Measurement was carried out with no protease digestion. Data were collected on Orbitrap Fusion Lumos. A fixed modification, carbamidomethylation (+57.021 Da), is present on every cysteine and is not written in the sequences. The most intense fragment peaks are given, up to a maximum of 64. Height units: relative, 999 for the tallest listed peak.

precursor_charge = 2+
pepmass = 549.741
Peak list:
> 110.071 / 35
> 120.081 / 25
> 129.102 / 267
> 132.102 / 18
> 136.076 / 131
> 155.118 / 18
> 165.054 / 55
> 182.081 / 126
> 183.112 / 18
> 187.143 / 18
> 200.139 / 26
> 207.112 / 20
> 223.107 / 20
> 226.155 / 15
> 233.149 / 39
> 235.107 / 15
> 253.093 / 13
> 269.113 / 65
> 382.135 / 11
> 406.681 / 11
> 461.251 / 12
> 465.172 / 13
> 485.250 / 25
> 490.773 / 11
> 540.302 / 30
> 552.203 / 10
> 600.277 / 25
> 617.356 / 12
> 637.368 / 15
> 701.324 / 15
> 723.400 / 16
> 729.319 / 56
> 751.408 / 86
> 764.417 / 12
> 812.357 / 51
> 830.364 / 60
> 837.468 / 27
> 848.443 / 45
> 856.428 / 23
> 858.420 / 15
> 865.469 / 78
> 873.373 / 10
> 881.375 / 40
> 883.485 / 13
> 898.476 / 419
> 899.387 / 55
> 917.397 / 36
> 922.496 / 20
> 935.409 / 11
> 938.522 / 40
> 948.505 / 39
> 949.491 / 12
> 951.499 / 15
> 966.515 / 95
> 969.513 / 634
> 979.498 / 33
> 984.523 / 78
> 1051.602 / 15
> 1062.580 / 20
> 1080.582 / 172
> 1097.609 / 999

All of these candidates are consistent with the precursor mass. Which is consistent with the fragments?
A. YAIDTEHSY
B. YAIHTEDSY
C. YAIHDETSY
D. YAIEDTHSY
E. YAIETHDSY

It's C: YAIHDETSY. Count the b and y ions that match: 6 for A, 7 for B, 9 for C, 6 for D and 6 for E.

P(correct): 0.99
Labelled peaks: {"imm(H)": 110.071, "imm(Y)": 136.076, "y1": 182.081, "a2": 207.112, "b2": 235.107, "y2": 269.113, "b7-H2O(2+)": 406.681, "b4": 485.250, "b5": 600.277, "a6": 701.324, "b6": 729.319, "b7-H2O": 812.357, "b7": 830.364, "b8-H2O": 899.387, "b8": 917.397, "y8": 935.409}